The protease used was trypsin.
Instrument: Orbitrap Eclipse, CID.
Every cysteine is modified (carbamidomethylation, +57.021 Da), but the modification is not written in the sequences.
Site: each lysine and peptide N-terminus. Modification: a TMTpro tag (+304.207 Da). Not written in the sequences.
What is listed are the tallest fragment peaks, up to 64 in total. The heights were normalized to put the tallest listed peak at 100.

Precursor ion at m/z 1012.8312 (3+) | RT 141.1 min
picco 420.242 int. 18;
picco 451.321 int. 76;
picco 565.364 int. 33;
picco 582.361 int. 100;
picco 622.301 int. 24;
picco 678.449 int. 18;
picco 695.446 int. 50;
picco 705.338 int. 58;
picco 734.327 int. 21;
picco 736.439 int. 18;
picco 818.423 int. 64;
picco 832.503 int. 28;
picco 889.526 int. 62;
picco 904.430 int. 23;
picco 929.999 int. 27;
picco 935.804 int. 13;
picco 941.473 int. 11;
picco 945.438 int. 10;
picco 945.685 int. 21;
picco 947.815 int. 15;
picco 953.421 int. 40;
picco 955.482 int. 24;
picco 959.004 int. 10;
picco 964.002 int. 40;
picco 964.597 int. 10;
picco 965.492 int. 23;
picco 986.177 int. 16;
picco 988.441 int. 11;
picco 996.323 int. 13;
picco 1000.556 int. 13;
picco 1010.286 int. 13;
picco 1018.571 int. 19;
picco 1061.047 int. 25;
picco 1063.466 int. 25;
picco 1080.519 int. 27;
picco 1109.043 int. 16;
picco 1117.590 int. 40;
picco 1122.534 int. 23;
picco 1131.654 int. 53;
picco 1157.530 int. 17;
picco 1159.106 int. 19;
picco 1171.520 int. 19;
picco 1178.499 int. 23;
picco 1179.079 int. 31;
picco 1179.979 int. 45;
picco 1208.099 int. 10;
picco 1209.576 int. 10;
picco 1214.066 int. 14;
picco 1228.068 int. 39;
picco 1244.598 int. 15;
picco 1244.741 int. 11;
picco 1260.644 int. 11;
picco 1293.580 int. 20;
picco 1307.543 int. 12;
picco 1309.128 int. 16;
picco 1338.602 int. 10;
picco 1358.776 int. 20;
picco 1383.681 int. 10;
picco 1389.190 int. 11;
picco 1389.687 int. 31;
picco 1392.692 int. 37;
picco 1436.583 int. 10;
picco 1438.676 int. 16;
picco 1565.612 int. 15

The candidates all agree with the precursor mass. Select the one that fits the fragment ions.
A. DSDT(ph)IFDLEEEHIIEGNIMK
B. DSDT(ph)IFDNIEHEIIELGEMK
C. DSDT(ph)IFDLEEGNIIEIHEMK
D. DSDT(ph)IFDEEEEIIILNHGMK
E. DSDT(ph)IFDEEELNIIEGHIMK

E

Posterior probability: 99%
Fragment matches: 420.242 b1 | 451.321 y1 | 582.361 y2 | 622.301 b3 | 695.446 y3 | 705.338 b4-H3PO4 | 736.439 y10^2 | 818.423 b5-H3PO4 | 832.503 y4 | 889.526 y5 | 929.999 y13^2 | 965.492 b6-H3PO4 | 1000.556 y6-H2O | 1018.571 y6 | 1061.047 y15^2 | 1063.466 b6 | 1080.519 b7-H3PO4 | 1117.590 y16^2 | 1122.534 b17-H3PO4^2 | 1131.654 y7 | 1159.106 y17-H3PO4^2 | 1171.520 b17^2 | 1178.499 b7 | 1179.079 b18-H3PO4^2 | 1208.099 y17^2 | 1228.068 b18^2 | 1244.598 b19-H3PO4^2 | 1244.741 y8 | 1293.580 b19^2 | 1307.543 b8 | 1309.128 y19^2 | 1338.602 b9-H3PO4 | 1358.776 y9 | 1436.583 b9 | 1565.612 b10